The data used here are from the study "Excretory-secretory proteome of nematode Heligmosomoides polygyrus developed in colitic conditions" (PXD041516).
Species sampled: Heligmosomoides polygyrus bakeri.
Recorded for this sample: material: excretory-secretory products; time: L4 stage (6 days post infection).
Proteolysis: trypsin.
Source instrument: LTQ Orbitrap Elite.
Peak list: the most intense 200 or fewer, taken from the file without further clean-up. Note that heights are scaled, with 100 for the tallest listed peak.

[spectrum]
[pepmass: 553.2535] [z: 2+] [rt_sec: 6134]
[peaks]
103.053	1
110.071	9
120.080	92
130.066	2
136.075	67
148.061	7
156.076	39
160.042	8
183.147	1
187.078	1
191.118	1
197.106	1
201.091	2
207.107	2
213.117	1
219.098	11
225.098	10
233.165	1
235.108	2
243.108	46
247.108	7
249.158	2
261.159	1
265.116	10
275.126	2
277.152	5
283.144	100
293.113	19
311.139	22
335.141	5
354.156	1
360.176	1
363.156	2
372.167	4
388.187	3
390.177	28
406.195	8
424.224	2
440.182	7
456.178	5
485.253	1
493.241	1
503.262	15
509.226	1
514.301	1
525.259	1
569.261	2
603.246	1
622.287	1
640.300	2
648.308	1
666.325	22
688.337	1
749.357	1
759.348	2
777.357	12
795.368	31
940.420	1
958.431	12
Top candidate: FYEYLFSH
Confidence: confident
Formula: C56H68N10O14; Precursor mass error: +0.7 ppm; Explained intensity: 90%; Precursor neutral mass: 1104.492 Da; Cleavage: one end was not made by the enzyme; Residues the ladder does not order: none
Annotated peaks:
  156.076 y1+
  243.108 y2+
  390.177 y3+
  503.262 y4+
  666.325 y5+
  795.368 y6+
  958.431 y7+
  311.139 b2+
  440.182 b3+
  603.246 b4+
  225.098 y2-H2O+
  372.167 y3-H2O+
  485.253 y4-H2O+
  648.308 y5-H2O+
  777.357 y6-H2O+
  940.420 y7-H2O+
  283.144 a2+
  233.165 int LF-CO
  235.108 int FS
  249.158 int YL-CO
  261.159 int LF
  265.116 int YE-CO
  277.152 int YL
  293.113 int YE
  388.187 int EYL-H2O
  406.195 int EYL
  424.224 int YLF
  456.178 int YEY
  569.261 int YEYL
  110.071 immonium H
  120.080 immonium F
  136.075 immonium Y